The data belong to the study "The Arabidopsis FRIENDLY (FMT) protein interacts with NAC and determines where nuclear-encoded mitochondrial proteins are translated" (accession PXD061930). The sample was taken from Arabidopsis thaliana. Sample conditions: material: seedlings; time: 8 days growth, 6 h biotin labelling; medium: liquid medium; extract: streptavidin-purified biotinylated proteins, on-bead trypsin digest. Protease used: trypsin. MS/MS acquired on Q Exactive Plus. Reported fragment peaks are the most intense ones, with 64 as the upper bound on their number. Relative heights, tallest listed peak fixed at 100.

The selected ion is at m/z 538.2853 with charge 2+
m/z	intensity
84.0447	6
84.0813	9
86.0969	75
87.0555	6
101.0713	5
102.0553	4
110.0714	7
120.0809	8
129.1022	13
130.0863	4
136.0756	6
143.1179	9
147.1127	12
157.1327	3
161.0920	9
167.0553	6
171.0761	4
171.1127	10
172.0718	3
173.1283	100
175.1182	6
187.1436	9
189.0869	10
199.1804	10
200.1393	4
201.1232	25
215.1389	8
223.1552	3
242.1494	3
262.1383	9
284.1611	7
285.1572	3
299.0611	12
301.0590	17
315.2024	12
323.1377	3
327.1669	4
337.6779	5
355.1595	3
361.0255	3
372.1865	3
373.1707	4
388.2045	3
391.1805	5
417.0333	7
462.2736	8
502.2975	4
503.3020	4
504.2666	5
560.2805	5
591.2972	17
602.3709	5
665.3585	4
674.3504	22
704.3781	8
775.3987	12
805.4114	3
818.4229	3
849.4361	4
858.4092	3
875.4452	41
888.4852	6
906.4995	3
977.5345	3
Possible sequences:
#1 SLGNLSLEDK (99%)
Modifications: none
Theoretical neutral mass: 1074.5557 Da
Error: +0.3 ppm
Share of listed intensity explained: 60%
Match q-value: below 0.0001
Order not shown by the fragments: S1-L2
Fragment matches:
84.0447	6	immonium E-H2O
84.0813	9	immonium K-NH3
86.0969	75	immonium L/I
87.0555	6	immonium N
101.0713	5	?
102.0553	4	immonium E
110.0714	7	?
120.0809	8	?
129.1022	13	y1-H2O
130.0863	4	y1-NH3
136.0756	6	?
143.1179	9	LG-CO internal
147.1127	12	y1
157.1327	3	?
161.0920	9	?
167.0553	6	?
171.0761	4	?
171.1127	10	LG internal
172.0718	3	GN internal
173.1283	100	a2
175.1182	6	?
187.1436	9	?
189.0869	10	?
199.1804	10	?
200.1393	4	?
201.1232	25	b2
215.1389	8	?
223.1552	3	?
242.1494	3	?
262.1383	9	y2
284.1611	7	?
285.1572	3	LGN internal
299.0611	12	?
301.0590	17	?
315.2024	12	?
323.1377	3	?
327.1669	4	?
337.6779	5	?
355.1595	3	b4-NH3
361.0255	3	?
372.1865	3	b4
373.1707	4	y3-H2O
388.2045	3	?
391.1805	5	y3
417.0333	7	?
462.2736	8	?
502.2975	4	?
503.3020	4	?
504.2666	5	y4
560.2805	5	?
591.2972	17	y5
602.3709	5	?
665.3585	4	?
674.3504	22	?
704.3781	8	y6
775.3987	12	?
805.4114	3	?
818.4229	3	y7
849.4361	4	?
858.4092	3	y8-NH3
875.4452	41	y8
888.4852	6	?
906.4995	3	?
977.5345	3	?
Probably mixed in: TSLTPDFPAK, 2+, precursor 538.78. Ions: 189.0869 [b2], 315.2024 [y3], 462.2736 [y4], 674.3504 [y6], 775.3987 [y7], 888.4852 [y8]